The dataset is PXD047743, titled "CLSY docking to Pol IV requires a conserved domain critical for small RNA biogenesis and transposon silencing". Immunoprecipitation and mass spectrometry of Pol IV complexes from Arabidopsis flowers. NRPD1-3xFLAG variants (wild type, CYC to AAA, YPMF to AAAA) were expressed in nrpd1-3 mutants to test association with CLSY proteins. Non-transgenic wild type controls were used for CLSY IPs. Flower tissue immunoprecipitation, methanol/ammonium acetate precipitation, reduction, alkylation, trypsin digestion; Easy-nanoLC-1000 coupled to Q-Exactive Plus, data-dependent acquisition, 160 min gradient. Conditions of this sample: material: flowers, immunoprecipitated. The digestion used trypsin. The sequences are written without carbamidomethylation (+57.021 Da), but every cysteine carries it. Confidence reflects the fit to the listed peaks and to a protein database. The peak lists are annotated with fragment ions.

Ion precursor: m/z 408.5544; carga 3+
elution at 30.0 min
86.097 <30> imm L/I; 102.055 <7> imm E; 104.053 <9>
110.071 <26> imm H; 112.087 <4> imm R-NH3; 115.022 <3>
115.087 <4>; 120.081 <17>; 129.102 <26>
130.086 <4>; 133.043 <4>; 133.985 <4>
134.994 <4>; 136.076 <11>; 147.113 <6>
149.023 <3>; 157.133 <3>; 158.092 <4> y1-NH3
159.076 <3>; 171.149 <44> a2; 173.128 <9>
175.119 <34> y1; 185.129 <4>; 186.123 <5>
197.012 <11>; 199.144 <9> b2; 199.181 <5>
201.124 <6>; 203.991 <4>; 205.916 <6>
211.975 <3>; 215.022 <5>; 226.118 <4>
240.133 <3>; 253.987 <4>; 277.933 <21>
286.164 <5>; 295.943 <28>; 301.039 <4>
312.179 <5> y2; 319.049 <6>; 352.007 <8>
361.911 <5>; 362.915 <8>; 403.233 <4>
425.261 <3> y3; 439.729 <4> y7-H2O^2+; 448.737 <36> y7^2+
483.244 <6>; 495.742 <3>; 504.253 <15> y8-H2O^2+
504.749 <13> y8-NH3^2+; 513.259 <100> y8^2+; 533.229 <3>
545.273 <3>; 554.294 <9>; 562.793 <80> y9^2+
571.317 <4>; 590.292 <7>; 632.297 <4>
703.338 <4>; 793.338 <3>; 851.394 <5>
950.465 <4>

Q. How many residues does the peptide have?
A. 10 amino acid residues.

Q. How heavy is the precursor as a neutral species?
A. Mass (neutral) 1222.641 Da, computed as (m/z − 1.00728) × 3.

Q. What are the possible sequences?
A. VVEARDELHR, 0.99

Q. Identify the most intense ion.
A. The ion y8^2+ accounts for m/z 513.259: the last 8 residues (EARDELHR), charge 2+.